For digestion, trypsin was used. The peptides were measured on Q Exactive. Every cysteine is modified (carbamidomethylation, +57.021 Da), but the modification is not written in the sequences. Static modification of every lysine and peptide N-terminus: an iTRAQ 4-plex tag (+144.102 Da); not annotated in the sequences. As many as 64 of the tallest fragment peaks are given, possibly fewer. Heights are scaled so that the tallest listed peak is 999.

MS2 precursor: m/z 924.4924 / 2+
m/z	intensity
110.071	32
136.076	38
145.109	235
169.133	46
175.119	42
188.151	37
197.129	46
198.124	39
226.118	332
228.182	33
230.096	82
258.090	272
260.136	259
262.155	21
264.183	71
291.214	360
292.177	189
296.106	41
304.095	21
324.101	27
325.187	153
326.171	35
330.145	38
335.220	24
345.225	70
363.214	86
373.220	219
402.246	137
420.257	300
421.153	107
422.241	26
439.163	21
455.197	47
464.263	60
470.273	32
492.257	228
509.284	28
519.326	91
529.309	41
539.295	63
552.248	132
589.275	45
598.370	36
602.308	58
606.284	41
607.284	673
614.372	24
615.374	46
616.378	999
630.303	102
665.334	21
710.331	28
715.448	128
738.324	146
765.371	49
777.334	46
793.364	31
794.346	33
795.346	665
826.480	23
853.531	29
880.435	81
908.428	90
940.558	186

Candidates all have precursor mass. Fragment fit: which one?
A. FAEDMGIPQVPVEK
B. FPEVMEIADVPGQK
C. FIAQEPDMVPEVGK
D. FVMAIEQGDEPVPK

Choose A, FAEDMGIPQVPVEK. Matched b and y ions: 13 for A, 2 for B, 2 for C and 2 for D.

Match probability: 99%
Peak assignments: 616.378 (y4), 607.284 (b4), 795.346 (b6), 291.214 (y1), 226.118 (internal PQ), 420.257 (y2), 145.109 (tag ion), 492.257 (b3), 292.177 (b1), 940.558 (y7), 325.187 (internal PQV), 738.324 (b5), 402.246 (y2-H2O), 715.448 (y5), 519.326 (y3), 908.428 (b7), 363.214 (b2), 880.435 (a7), 264.183 (a1), 464.263 (a3), 777.334 (b6-H2O), 169.133 (internal VP-CO), 197.129 (internal VP), 589.275 (b4-H2O), 198.124 (internal PQ-CO), 598.370 (y4-H2O), 326.171 (internal PVE), 710.331 (a5), 422.241 (internal PQVP), 335.220 (a2), 826.480 (y6-NH3), 304.095 (internal DMG)